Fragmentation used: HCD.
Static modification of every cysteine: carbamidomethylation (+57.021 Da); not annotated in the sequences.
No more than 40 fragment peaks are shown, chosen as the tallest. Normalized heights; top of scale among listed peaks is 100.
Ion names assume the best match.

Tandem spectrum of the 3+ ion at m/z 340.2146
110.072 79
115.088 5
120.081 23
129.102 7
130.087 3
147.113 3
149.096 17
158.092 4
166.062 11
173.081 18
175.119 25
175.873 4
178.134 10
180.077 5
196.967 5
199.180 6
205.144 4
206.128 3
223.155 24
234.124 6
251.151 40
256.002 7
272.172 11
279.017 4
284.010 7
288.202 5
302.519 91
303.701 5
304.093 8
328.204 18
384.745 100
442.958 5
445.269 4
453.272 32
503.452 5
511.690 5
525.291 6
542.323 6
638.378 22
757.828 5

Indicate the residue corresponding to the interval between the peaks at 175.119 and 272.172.
The distance between the peaks is 97.053, which fits the residue mass of proline (P), 97.053.

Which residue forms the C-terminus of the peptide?
That is arginine (R).

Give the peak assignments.
imm H = 110.072 | y1-NH3 = 158.092 | y1 = 175.119 | y3-NH3^2 = 206.128 | a2 = 223.155 | b2 = 251.151 | y2 = 272.172 | y7^3 = 302.519 | y5^2 = 328.204 | y6^2 = 384.745 | y7^2 = 453.272 | y4-NH3 = 525.291 | y5-NH3 = 638.378

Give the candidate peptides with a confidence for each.
LHLLNRPR
Confidence: 99%